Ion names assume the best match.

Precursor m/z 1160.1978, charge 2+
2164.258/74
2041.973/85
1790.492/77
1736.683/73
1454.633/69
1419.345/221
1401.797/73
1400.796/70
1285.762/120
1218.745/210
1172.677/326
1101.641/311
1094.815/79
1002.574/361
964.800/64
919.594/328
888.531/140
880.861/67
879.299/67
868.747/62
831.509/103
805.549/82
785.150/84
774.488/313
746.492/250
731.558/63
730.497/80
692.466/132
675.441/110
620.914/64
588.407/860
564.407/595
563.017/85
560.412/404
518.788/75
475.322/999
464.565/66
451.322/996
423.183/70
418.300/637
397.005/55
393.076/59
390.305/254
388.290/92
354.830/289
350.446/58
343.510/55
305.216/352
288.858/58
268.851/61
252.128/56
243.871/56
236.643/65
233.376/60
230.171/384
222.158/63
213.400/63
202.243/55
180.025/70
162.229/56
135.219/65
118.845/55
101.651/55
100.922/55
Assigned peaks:
451.322: y1 +K(tmtpro)
564.407: y2 +I
692.466: y3 +Q
805.549: y4 +L
919.594: y5 +N
1218.745: y8 +ALD
418.300: b1 +(tmtpro)-L
475.322: b2 +G
588.407: b3 +I
774.488: b4 +W
831.509: b5 +G
888.531: b6 +G
1002.574: b7 +N
1101.641: b8 +V
1172.677: b9 +A
1285.762: b10 +L
1400.796: b11 +D
675.441: y3-17
390.305: a1
560.412: a3
746.492: a4
305.216: intact tag
1401.797: b11+i
Potential peptides:
* (tmtpro)-LGIWGGNVALDNLQIK(tmtpro) [99%]
Calculated mass: 2318.3607 Da; Share of listed intensity explained: 70%; Bonds covered: 15 of 15

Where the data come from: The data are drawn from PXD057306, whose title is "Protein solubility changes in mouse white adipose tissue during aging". This sample is of Mus musculus origin. The sample: run type: fraction series; material: white adipose tissue; fraction: basic pH reverse phase fraction 12. Enzyme used for proteolysis: trypsin. Acquired on Q Exactive HF with HCD.